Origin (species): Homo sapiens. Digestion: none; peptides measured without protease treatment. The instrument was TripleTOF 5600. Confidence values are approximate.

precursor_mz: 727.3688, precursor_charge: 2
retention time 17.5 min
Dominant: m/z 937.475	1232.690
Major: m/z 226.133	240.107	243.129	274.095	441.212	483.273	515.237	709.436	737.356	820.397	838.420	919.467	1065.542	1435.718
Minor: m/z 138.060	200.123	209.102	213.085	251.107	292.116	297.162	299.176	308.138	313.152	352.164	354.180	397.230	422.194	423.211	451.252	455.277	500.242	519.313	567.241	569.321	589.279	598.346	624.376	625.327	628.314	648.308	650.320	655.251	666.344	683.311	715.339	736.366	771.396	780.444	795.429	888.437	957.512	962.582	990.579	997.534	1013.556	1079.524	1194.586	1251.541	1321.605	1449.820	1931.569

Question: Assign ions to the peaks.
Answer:
mz,ion
313.152,b4
441.212,b5 +Q
737.356,b9
838.420,b10 +T
937.475,b11 +V
1065.542,b12 +Q
1194.586,b13 +E
500.242,y4-NH3
771.396,y7-NH3
648.308,b8-H2O
820.397,b10-H2O
919.467,b11-H2O
354.180,int(PGAQ)

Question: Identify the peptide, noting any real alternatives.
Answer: SPGAQPAGATVQEQL
Probability: 99%

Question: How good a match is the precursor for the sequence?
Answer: A theoretical m/z of 727.3677 puts the error at +1.5 ppm.